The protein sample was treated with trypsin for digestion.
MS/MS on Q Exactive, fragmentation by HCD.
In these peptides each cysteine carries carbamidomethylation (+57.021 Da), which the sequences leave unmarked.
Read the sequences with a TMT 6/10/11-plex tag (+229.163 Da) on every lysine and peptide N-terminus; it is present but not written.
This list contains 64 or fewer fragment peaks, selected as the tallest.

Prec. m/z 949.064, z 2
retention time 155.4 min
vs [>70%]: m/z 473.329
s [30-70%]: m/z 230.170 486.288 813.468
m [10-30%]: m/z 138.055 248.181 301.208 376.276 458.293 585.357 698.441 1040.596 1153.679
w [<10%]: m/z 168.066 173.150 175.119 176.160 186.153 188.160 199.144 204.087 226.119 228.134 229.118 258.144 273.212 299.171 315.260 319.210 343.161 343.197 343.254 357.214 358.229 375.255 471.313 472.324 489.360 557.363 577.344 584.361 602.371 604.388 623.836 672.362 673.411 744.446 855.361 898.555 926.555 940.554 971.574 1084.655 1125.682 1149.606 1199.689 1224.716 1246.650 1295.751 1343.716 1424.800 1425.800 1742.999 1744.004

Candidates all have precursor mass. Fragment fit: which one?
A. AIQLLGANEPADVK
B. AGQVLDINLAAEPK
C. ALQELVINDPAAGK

Answer: B (AGQVLDINLAAEPK). Totals of matched b and y ions: 2 for A, 20 for B and 2 for C.

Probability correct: 0.99
Peak annotations: internal QV = 228.134 | internal LD = 229.118 | cleaved tag = 230.170 | a1 = 273.212 | internal NLA = 299.171 | b1 = 301.208 | internal DIN = 343.161 | b2 = 358.229 | y1 = 376.276 | a3 = 458.293 | y2 = 473.329 | b3 = 486.288 | a4 = 557.363 | y3-18 = 584.361 | b4 = 585.357 | y3 = 602.371 | y4 = 673.411 | b5 = 698.441 | y5 = 744.446 | b6 = 813.468 | a7 = 898.555 | b7 = 926.555 | p-17(2+) = 940.554 | y7 = 971.574 | b8 = 1040.596 | y8 = 1084.655 | a9 = 1125.682 | b9 = 1153.679 | y9 = 1199.689 | b10 = 1224.716 | b11 = 1295.751 | b12 = 1424.800 | b12 13C = 1425.800